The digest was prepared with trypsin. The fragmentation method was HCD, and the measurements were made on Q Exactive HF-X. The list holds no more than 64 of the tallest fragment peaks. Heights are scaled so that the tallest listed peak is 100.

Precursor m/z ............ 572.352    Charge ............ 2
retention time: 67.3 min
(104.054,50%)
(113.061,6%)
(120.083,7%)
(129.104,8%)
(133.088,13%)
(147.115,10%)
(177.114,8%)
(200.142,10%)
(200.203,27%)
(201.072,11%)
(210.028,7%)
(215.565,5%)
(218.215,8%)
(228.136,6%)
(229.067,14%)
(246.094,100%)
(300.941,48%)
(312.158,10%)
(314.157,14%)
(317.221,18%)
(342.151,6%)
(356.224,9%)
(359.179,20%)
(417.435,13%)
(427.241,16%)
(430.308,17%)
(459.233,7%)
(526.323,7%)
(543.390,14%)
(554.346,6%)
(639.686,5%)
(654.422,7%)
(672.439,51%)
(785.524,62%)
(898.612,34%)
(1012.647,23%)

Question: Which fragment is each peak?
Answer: 147.115 -> y1; 317.221 -> y3; 430.308 -> y4; 543.390 -> y5; 672.439 -> y6; 785.524 -> y7; 898.612 -> y8; 1012.647 -> y9; 246.094 -> b2; 359.179 -> b3; 129.104 -> y1-H2O; 654.422 -> y6-H2O; 229.067 -> b2-NH3; 342.151 -> b3-NH3; 200.142 -> int(NI-CO); 228.136 -> int(NI); 356.224 -> int(IIE); 104.054 -> imm. M

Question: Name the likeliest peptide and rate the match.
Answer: MNIIELLGLK - very strong